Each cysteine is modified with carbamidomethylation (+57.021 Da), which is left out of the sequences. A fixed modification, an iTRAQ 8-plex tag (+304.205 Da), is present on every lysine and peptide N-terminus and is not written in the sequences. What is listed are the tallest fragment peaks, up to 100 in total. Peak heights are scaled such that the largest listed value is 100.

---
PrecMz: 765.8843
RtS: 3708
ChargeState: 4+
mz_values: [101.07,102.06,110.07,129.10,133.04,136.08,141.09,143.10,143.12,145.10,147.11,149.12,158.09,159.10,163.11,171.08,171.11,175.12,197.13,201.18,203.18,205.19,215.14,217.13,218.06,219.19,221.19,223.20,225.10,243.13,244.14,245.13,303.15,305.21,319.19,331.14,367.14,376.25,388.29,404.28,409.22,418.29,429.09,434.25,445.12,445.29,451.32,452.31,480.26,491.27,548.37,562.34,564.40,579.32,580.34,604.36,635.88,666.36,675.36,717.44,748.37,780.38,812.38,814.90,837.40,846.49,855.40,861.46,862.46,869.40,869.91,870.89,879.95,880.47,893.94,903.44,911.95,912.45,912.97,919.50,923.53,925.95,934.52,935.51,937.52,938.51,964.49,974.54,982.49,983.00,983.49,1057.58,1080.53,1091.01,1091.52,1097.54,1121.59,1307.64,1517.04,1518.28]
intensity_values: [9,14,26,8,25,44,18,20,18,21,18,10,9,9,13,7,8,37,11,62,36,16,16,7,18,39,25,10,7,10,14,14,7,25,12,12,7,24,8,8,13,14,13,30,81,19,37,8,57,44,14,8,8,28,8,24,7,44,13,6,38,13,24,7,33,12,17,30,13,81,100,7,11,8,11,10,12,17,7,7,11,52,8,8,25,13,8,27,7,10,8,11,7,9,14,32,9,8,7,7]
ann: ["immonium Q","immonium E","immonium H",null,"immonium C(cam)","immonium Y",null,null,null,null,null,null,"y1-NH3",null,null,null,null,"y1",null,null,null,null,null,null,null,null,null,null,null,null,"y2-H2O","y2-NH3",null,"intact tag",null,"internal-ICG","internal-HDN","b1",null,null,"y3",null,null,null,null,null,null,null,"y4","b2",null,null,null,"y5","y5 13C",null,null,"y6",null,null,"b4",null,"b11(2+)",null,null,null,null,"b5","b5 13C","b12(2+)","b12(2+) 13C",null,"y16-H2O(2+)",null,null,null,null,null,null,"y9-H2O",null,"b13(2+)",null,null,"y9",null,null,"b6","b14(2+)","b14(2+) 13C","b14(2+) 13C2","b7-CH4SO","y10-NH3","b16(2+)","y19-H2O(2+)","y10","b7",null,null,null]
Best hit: ADQELLM(+15.99)YSHDNIICGITSVAFSR (99%)
Elemental formula: C125[13C]7H210N35[15N]O43S2; Calculated monoisotopic mass: 3059.4999 Da; Error: +2.7 ppm; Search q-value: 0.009; Measured neutral mass: 3059.508 Da

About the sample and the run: Species: Rattus rattus. Experimental condition: material: INS-1E insulinoma cells; strain: INS-1E. Protease for the digest: trypsin. Instrument: LTQ Orbitrap Velos; fragmentation: HCD.